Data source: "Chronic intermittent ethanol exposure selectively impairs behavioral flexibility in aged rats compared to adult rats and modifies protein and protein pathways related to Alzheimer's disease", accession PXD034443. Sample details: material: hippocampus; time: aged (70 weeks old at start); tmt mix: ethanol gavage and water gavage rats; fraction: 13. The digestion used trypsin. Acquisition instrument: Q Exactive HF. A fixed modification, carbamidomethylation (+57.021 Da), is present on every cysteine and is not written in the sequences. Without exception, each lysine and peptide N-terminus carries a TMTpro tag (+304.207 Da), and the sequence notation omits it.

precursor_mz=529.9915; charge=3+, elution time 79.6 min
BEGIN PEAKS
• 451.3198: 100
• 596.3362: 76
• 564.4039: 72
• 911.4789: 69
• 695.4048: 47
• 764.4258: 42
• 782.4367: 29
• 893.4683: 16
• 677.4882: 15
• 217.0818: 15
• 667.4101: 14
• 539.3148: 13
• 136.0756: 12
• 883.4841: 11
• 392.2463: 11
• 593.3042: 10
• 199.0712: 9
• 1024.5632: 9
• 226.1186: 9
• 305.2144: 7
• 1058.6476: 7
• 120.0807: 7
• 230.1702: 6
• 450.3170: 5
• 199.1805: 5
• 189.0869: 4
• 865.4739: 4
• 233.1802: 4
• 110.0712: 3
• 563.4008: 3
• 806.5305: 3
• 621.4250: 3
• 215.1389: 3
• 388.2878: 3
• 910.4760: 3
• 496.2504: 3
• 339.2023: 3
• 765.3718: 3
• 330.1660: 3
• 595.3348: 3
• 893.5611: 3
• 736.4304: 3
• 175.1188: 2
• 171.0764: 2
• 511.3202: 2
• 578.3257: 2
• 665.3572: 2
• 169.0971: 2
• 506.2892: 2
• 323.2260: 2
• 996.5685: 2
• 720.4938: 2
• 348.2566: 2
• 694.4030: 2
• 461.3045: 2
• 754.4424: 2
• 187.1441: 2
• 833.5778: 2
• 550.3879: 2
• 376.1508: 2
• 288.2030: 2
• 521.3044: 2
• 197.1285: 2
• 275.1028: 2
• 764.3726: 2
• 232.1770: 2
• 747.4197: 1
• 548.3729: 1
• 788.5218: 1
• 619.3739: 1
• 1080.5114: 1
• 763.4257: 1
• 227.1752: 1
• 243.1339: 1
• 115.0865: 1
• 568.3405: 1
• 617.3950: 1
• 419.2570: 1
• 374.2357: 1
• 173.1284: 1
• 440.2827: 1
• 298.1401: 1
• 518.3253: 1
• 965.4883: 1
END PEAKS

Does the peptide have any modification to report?
No, none.

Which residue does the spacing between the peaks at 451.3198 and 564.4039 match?
The interval measures 113.0841 and matches leucine or isoleucine (L/I), residue mass 113.0841.

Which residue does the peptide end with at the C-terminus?
Lysine, i.e. K.

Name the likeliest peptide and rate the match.
SFGVSELLK [0.99]

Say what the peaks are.
- F immonium, 120.08
- internal-SE-CO, 189.09
- internal-SE-H2O, 199.07
- internal-LL-CO, 199.18
- internal-EL-CO, 215.14
- internal-SE, 217.08
- internal-LL, 227.18
- internal-EL, 243.13
- intact tag, 305.21
- internal-SEL, 330.17
- b1, 392.25
- y1, 451.32
- a2, 511.32
- b2-H2O, 521.30
- b2, 539.31
- y2, 564.40
- a3, 568.34
- b3-H2O, 578.33
- b3, 596.34
- a4, 667.41
- y3, 677.49
- b4, 695.40
- a5, 754.44
- b5-H2O, 764.43
- b5, 782.44
- y4-H2O, 788.52
- y4, 806.53
- a6, 883.48
- b6-H2O, 893.47
- y5, 893.56
- b6, 911.48
- a7, 996.57
- b7, 1024.56

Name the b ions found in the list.
b1, b2, b3, b4, b5, b6 and b7.